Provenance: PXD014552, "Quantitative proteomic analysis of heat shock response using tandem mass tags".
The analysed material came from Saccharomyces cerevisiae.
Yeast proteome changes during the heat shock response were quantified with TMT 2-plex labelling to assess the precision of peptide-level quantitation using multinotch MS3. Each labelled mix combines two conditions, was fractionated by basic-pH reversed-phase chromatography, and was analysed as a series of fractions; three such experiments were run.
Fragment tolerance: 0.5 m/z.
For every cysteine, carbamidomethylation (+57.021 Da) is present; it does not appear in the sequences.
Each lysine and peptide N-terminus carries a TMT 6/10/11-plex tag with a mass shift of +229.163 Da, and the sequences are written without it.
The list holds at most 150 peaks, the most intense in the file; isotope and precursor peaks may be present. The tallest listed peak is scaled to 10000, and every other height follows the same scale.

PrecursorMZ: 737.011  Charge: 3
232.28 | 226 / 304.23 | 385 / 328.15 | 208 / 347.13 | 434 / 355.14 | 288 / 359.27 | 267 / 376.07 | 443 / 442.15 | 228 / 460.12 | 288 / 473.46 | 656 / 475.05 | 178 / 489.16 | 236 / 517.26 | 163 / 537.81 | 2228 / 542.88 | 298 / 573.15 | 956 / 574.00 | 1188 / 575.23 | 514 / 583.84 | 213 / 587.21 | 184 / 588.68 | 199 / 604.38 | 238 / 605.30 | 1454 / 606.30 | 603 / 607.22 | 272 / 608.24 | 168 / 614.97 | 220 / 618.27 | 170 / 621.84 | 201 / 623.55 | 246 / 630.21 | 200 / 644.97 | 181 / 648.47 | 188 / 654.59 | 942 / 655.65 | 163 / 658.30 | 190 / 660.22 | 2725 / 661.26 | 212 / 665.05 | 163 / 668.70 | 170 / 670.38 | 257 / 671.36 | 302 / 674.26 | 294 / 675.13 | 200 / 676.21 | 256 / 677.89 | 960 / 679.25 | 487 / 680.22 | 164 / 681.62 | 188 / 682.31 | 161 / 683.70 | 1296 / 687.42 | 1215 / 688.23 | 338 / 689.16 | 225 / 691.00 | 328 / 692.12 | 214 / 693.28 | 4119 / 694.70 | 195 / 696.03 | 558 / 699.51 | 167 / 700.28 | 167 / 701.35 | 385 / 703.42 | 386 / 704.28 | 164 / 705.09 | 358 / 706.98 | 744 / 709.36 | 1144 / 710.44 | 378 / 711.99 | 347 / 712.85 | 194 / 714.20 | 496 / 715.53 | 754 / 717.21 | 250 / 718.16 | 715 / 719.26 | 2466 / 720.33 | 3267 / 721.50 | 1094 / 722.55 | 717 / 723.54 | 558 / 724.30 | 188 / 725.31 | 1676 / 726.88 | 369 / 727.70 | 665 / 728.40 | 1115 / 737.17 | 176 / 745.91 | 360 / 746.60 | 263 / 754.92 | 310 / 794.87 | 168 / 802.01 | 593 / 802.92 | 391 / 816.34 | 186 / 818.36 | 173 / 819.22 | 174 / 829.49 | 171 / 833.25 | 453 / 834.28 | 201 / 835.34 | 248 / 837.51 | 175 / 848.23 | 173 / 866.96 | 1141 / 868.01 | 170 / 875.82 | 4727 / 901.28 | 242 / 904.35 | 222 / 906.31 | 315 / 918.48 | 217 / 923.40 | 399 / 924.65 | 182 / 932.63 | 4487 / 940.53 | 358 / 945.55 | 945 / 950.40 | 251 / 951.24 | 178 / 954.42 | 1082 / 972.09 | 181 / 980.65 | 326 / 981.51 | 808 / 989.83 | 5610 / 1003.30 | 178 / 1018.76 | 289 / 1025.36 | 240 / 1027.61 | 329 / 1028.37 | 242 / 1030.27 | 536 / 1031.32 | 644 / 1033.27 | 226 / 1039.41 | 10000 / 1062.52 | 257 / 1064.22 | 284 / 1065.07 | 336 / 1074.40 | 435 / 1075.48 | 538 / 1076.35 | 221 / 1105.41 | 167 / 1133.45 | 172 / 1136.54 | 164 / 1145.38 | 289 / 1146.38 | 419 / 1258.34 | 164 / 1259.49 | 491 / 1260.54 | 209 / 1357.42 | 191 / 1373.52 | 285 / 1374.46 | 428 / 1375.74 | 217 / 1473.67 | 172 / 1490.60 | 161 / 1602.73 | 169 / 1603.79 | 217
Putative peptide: unknown